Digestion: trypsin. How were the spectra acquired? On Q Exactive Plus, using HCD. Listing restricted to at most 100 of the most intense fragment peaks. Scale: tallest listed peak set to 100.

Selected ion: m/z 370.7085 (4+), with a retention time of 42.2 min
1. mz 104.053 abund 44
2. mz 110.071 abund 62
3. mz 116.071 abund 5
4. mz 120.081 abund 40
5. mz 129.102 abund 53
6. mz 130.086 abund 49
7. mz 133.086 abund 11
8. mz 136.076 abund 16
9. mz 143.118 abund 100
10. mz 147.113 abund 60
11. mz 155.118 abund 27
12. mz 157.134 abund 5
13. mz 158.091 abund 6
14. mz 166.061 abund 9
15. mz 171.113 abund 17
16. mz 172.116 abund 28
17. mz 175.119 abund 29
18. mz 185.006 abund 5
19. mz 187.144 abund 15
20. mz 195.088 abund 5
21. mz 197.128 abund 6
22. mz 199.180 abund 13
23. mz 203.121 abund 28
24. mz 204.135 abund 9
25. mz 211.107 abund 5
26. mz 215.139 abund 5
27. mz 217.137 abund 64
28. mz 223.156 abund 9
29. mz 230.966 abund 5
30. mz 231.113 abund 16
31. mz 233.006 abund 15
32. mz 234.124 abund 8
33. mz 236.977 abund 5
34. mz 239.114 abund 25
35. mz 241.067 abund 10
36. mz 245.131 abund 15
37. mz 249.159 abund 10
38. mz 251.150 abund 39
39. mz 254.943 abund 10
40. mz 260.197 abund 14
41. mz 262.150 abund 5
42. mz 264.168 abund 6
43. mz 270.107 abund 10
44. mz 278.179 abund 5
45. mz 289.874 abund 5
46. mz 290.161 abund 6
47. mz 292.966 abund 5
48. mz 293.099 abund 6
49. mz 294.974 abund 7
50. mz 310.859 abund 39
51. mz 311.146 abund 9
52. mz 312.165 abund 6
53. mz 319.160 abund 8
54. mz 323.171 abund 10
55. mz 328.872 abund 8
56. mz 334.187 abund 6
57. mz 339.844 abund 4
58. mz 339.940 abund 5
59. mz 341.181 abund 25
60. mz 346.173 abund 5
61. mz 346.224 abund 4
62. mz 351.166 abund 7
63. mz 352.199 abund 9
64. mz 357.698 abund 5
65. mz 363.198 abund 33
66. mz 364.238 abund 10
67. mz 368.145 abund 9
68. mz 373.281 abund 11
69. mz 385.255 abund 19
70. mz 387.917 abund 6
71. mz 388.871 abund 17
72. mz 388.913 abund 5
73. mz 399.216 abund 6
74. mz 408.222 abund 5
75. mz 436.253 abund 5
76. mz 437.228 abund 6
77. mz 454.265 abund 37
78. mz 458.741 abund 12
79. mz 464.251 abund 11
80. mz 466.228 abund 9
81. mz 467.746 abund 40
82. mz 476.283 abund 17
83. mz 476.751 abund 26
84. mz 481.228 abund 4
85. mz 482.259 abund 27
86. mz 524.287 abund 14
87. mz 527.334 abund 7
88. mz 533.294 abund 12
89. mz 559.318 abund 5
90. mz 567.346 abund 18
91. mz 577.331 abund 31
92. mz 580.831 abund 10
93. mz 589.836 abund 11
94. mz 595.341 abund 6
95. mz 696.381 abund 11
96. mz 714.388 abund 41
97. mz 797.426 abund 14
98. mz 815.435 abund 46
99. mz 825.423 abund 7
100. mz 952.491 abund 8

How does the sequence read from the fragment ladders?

Since the precursor at m/z 370.7085 has charge 4+, its neutral mass is 1478.805 Da.

y series, reading in from the C-terminus, initial value water plus a proton (19.018):
y1 175.119: +156.101 = R
y2 262.150: +87.031 = S
y3 363.198: +101.048 = T
y4 476.283: +113.085 = L/I
y5 577.331: +101.048 = T
y6 714.388: +137.057 = H
y7 815.435: +101.047 = T
y8 952.491: +137.056 = H
What is left from the last y ion to MH+: 527.32 = a gap, not read here

That gives [527.32 Da]HTHTLTSR; these steps do not settle the rest. I and L are not distinguished.

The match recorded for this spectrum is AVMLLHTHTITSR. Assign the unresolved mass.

AVMLL weighs 527.314, for the gap of 527.32.
Calculated mass 1478.803 Da; observed 1478.805 Da.

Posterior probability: 0.99
Fragment assignments:
- 143.118: a2
- 110.071: H immonium
- 815.435: y7
- 104.053: M immonium
- 714.388: y6
- 467.746: y8-H2O²⁺
- 363.198: y3
- 577.331: y5
- 175.119: y1
- 476.751: y8²⁺
- 171.113: b2
- 476.283: y4
- 797.426: y7-H2O
- 524.287: y9-H2O²⁺
- 533.294: y9²⁺
- 589.836: y10²⁺
- 696.381: y6-H2O
- 580.831: y10-H2O²⁺
- 352.199: int LHT
- 952.491: y8
- 158.091: y1-NH3
- 334.187: int LHT-H2O
- 399.216: y7-H2O²⁺
- 262.150: y2
- 408.222: y7²⁺
- 357.698: y6²⁺
- 559.318: b10²⁺
- 346.173: y3-NH3